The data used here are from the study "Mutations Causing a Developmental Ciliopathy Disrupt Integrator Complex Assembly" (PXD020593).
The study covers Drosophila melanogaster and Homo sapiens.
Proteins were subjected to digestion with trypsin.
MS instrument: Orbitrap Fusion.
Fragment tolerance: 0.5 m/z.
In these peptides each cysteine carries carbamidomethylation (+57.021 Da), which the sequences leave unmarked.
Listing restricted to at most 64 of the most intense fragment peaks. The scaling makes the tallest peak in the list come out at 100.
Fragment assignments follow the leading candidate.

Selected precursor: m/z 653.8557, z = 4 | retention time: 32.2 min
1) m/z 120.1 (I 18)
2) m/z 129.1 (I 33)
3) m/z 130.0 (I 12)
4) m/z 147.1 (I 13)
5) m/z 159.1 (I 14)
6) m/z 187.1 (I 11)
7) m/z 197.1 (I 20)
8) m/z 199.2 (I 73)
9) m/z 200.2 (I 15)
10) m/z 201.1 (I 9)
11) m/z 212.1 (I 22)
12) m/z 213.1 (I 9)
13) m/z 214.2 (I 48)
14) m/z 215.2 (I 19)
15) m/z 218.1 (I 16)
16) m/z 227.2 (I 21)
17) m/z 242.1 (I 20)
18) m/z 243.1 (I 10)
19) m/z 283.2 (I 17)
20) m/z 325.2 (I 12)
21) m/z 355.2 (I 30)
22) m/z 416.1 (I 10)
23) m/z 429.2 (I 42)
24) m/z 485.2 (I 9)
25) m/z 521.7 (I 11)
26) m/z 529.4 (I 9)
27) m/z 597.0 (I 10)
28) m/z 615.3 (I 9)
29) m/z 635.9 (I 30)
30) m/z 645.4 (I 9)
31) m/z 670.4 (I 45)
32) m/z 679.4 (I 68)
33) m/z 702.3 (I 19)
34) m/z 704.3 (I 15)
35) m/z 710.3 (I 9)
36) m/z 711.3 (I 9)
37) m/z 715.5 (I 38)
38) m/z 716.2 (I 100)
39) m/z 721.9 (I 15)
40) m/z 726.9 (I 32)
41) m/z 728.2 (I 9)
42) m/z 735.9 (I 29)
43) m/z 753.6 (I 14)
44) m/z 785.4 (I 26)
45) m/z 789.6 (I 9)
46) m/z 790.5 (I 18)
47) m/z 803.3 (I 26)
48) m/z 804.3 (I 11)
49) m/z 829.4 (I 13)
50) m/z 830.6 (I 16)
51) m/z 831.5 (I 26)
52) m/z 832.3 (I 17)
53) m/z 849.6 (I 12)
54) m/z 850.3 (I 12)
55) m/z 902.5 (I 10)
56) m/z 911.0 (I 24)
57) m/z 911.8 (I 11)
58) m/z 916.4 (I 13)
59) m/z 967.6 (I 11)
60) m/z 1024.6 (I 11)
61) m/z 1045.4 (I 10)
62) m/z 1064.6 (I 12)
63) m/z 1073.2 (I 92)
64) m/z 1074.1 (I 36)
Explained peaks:
* 147.1 = y1 +K
* 218.1 = y2 +A
* 704.3 = y6
* 911.0 = y15++
* 967.6 = y16++ +I
* 1024.6 = y17++ +N
* 1073.2 = y18++ +P
* 716.2 = y18+++
* 753.6 = y19+++ +I
* 227.2 = b2 +LI
* 355.2 = b3 +Q
* 679.4 = b6 +IPN
* 129.1 = y1-H2O
* 199.2 = a2
* 120.1 = imm. F
Ranking:
  LIQIPNICPFKDDILKEVEEAK [almost certain]
Theoretical neutral mass: 2611.3931 Da | Share of listed intensity explained: 39% | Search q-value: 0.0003 | Protein's organism: Drosophila melanogaster